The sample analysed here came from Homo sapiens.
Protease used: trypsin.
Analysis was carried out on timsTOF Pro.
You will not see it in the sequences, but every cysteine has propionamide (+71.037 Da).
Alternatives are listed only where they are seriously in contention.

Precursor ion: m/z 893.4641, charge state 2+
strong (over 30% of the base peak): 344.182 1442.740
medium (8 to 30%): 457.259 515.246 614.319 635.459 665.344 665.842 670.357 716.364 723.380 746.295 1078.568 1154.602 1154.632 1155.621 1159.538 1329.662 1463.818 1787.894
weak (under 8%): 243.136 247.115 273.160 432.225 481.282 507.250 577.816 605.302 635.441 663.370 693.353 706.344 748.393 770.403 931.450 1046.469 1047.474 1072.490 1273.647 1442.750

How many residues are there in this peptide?
Residue count: 15.

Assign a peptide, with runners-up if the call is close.
RLWDVSCDLLGLPID, 99%

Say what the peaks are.
y3 (344.182), b11 (1329.662), y4 (457.259), b5 (670.357), b9 (1159.538), b11++ 13C (665.842), b11++ (665.344), b12 (1442.750), b7 (931.450), b8 (1046.469), b8 13C (1047.474), b13++ (770.403)

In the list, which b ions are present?
b5, b7, b8, b9, b11, b12 and b13.